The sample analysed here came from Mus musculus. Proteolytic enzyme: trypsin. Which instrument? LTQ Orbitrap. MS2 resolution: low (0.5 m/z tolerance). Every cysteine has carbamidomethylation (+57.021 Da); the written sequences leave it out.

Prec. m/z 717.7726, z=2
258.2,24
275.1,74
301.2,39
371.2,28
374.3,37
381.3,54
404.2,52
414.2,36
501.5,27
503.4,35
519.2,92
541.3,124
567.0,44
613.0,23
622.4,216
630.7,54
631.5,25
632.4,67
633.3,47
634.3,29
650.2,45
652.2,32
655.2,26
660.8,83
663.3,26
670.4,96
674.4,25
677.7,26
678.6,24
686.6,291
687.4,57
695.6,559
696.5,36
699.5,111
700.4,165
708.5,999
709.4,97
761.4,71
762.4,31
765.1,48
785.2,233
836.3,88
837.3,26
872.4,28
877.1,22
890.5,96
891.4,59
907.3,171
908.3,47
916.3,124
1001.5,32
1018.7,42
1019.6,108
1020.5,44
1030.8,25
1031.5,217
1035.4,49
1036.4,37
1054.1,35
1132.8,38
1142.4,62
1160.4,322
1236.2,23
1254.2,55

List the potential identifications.
- NCEDMDECSIR(+6) (prob. 99%)

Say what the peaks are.
381.3 is y3; 541.3 is y4; 670.4 is y5; 785.2 is y6; 916.3 is y7; 1031.5 is y8; 1160.4 is y9; 660.8 is y10++; 275.1 is b2; 404.2 is b3; 519.2 is b4; 650.2 is b5; 765.1 is b6; 258.2 is b2-NH3; 708.5 is parent-H2O++

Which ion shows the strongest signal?
m/z 708.5 = parent-H2O++; the whole peptide after loss of water.

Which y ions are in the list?
y3, y4, y5, y6, y7, y8, y9 and y10.